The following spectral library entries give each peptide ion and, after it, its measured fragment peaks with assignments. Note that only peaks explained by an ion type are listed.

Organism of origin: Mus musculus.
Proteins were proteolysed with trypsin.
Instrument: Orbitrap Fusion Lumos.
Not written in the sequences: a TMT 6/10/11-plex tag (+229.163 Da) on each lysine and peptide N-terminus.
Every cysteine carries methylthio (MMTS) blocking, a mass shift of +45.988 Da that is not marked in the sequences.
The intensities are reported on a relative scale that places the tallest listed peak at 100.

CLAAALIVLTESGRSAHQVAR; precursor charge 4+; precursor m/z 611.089
706.371 : 100 y13 2+ / 705.362 : 94 b5 / 755.907 : 87 y14 2+ / 818.445 : 74 b6
649.831 : 61 y12 2+ / 634.325 : 42 b4 / 812.449 : 35 y15 2+ / 534.786 : 16 y10 2+
599.307 : 16 y11 2+ / 931.529 : 15 b7 / 563.287 : 15 b3 / 185.164 : 9 int IV-CO
175.118 : 7 y1 / 747.398 : 7 y14-NH3 2+ / 868.991 : 7 y16 2+ / 697.864 : 6 y13-NH3 2+
768.410 : 6 y7 / 492.250 : 5 b2 / 641.319 : 5 y12-NH3 2+ / 213.159 : 5 int IV
746.902 : 5 y14-H2O 2+ / 697.367 : 4 y13-H2O 2+ / 1030.596 : 4 b8 / 491.269 : 4 y9 2+
677.366 : 4 a5 / 790.450 : 3 a6 / 1051.538 : 3 y10-NH3 / 473.283 : 3 y4
1281.626 : 3 y12-NH3 / 803.942 : 3 y15-NH3 2+ / 230.170 : 3 cleaved tag / 640.826 : 3 y12-H2O 2+
471.251 : 2 y13 3+ / 526.273 : 2 y10-NH3 2+ / 681.379 : 2 y6 / 199.180 : 2 int LI-CO
246.156 : 2 y2 / 379.166 : 2 b1 / 606.330 : 2 a4 / 590.796 : 2 y11-NH3 2+
1180.577 : 2 y11-NH3 / 345.224 : 2 y3 / 964.507 : 2 y9-NH3 / 227.175 : 2 int LI
215.139 : 2 int LT / 803.444 : 2 y15-H2O 2+ / 110.071 : 1 imm(H) / 904.512 : 1 y17 2+
326.244 : 1 int LIV
Estimated confidence: 99%

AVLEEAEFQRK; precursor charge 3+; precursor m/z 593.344
230.170 : 100 cleaved tag / 504.295 : 95 y6 2+ / 771.444 : 86 b5 / 404.255 : 79 y4 2+
971.523 : 66 b7 / 642.402 : 65 b4 / 739.414 : 50 y10 2+ / 689.880 : 48 y9 2+
376.275 : 46 y1 / 301.207 : 43 b1 / 842.481 : 41 b6 / 400.275 : 41 b2
513.359 : 40 b3 / 568.816 : 36 y7 2+ / 790.476 : 29 y4-NH3 / 515.350 : 28 y2-NH3
120.081 : 25 imm(F) / 1265.661 : 21 y8 / 701.879 : 16 b10 2+ / 102.055 : 15 imm(E)
273.212 : 13 a1 / 743.449 : 13 a5 / 395.742 : 12 y4-NH3 2+ / 633.338 : 12 y8 2+
1118.593 : 12 b8 / 1007.580 : 11 y6 / 372.280 : 10 a2 / 1136.624 : 10 y7
919.518 : 9 y5-NH3 / 1378.749 : 9 y9 / 807.504 : 8 y4 / 468.776 : 7 y5 2+
990.555 : 7 y6-NH3 / 587.340 : 7 prec-H2O 3+ / 614.407 : 7 a4 / 943.526 : 6 a7
330.721 : 6 y3 2+ / 201.087 : 5 int EA / 1248.638 : 5 y8-NH3 / 936.546 : 5 y5
1361.724 : 5 y9-NH3 / 276.134 : 5 int FQ / 953.508 : 4 b7-H2O / 559.811 : 4 y7-H2O 2+
330.130 : 4 int EEA / 243.134 : 4 int LE / 266.692 : 4 y2 2+ / 532.376 : 3 y2
660.436 : 3 y3
Estimated confidence: 99%